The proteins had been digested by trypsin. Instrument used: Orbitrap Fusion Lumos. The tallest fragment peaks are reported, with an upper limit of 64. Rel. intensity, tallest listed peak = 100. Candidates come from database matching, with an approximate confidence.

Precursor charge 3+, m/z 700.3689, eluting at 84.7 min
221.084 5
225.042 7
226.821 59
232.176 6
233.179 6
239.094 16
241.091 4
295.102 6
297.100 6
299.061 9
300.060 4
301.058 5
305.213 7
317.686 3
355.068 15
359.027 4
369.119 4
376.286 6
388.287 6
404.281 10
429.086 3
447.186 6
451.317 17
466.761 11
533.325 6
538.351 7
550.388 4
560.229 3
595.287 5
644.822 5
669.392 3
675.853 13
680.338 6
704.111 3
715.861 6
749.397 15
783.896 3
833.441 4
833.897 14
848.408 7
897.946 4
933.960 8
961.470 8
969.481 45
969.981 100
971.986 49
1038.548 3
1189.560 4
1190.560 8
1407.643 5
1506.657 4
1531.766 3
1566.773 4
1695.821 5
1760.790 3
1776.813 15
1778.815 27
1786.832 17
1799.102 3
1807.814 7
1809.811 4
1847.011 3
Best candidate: (+304.21)-VETDFAAEVAAMSK(+304.21) with a sodium ion in place of a proton (+21.982 Da) (unlocalised) - 0.90
Observed mass: 2098.085 Da
Fragment matches:
- 451.32: y1
- 749.40: b4
- 675.85: y10²⁺
- 404.28: b1
- 848.41: y13²⁺
- 538.35: y2
- 305.21: tag ion
- 376.29: a1
- 533.33: b2
- 1695.82: y13
- 1189.56: b8
- 1566.77: y12
- 669.39: y3
- 1038.55: b7
- 783.90: y12²⁺